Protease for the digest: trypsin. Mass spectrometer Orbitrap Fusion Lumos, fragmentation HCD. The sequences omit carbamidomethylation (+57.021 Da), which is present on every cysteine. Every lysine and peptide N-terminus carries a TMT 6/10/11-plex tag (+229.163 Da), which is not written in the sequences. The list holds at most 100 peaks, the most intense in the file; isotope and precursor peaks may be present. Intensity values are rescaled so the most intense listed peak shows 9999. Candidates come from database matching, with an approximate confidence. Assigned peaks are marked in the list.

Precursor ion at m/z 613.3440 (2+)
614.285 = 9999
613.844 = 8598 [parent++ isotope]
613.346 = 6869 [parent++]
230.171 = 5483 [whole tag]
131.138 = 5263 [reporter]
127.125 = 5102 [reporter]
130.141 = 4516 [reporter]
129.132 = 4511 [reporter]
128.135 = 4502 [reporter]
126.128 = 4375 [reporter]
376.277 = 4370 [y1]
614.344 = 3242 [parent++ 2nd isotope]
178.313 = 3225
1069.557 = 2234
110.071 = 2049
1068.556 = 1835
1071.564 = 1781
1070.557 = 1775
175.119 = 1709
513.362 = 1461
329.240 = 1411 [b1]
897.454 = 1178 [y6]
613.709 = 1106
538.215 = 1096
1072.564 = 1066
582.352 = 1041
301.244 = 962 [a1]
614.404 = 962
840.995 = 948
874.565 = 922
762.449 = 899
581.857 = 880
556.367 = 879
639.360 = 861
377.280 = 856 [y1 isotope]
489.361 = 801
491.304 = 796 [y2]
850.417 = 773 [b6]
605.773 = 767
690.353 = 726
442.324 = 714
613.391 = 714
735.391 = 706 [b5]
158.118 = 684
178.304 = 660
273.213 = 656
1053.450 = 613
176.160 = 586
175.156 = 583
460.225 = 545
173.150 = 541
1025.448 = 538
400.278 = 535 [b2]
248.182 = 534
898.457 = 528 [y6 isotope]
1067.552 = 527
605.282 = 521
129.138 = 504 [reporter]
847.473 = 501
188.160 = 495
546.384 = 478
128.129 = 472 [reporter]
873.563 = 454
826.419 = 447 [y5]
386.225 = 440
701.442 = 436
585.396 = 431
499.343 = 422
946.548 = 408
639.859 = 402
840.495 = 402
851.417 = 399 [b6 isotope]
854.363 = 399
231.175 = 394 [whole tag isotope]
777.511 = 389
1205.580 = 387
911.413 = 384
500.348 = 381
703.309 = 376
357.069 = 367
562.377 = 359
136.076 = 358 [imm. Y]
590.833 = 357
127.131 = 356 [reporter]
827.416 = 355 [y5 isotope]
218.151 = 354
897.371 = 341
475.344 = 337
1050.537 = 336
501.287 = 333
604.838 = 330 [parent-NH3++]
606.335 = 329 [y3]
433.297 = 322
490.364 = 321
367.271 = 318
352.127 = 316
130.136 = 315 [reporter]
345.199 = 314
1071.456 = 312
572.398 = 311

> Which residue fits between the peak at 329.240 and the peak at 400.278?
The peaks are 71.038 apart, matching alanine (A) with residue mass 71.037.

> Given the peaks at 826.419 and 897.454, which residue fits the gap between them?
That is a gap of 71.035, so it matches alanine (A) (residue mass 71.037).

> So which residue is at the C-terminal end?
The residue is lysine (K).

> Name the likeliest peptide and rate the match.
VAGYDDK
Conf.: almost certain, 99%

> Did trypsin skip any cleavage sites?
No missed cleavages.

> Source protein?
Proteasome subunit alpha type-2-A (PAB1, O23708), residues 136 to 142 (other genes whose proteins hold it: 1).